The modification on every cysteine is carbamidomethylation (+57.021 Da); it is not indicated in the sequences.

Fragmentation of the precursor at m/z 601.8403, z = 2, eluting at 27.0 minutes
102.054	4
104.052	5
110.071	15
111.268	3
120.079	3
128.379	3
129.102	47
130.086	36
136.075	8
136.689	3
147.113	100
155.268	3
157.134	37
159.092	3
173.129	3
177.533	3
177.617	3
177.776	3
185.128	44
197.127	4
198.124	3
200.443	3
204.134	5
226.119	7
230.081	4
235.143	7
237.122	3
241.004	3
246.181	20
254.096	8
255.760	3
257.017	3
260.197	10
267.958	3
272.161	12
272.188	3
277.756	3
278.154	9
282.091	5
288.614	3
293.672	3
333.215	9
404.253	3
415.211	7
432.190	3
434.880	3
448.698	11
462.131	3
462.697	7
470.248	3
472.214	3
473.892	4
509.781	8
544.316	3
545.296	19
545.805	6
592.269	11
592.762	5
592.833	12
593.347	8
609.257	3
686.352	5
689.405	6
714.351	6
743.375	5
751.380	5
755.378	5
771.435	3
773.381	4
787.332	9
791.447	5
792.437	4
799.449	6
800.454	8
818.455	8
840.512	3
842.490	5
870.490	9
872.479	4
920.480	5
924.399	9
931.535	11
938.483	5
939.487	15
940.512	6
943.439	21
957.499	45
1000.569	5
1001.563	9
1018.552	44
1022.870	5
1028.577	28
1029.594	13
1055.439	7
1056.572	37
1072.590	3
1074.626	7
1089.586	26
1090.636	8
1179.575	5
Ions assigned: 102.054 (Imm-E) | 129.102 (y1-H2O) | 130.086 (y1-NH3) | 147.113 (y1) | 157.134 (a2) | 185.128 (b2) | 246.181 (y2) | 272.161 (b3) | 333.215 (y3) | 404.253 (y4) | 470.248 (b9-H2O²⁺) | 509.781 (y9²⁺) | 545.296 (y10²⁺) | 592.833 (parent-H2O²⁺) | 689.405 (y6) | 931.535 (y8) | 939.487 (b9-H2O) | 957.499 (b9) | 1018.552 (y9) | 1028.577 (a10) | 1056.572 (b10) | 1089.586 (y10)
Sequence: LASLEREASVK
Assignment confidence: high
Mods: none | Chemical formula: C51H91N15O18 | Mass error: -0.5 ppm | Protein match: Intraflagellar transport protein 81 homolog (IFT81, Q8WYA0) | Location: 369-379 | Protein's organism: Homo sapiens | Measured neutral mass: 1201.666 Da | Stretches of unproven order: L4-E5, R6-E7

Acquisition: Source species: Homo sapiens. Proteins were subjected to digestion with trypsin. The fragmentation method was HCD.